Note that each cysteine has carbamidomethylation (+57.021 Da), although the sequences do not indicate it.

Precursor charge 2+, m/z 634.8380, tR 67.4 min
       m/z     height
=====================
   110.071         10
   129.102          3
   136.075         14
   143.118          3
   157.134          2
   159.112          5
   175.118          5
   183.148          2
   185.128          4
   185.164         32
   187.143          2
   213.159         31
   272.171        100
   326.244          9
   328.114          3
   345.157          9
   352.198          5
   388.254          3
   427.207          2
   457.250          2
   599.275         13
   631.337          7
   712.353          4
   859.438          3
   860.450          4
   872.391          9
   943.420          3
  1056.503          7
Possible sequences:
  IVLACLPDDPR	99%
Chemical formula: C55H93N15O17S
Calculated mass: 1267.6595 Da
Bond coverage: 7 of 10
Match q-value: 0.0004
Order not fixed by the main ion series: I1-V2, P7-D9
Peaks accounted for:
272.17: y2
185.16: a2
213.16: b2
599.28: y5
872.39: y7
326.24: b3
345.16: internal LAC
1056.50: y9
175.12: y1
185.13: internal LA
712.35: y6
943.42: y8
328.11: internal PDD
157.13: internal LA-CO

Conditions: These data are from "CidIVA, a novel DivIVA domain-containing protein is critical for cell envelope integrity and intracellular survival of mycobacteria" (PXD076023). Recorded for this sample: organism: Mycobacterium smegmatis; material: cell lysate immunoprecipitate; treatment: anti-FLAG pull-down; time: 12 h growth. Digestion of the proteins employed trypsin. Fragmentation: HCD; instrument: orbitrap.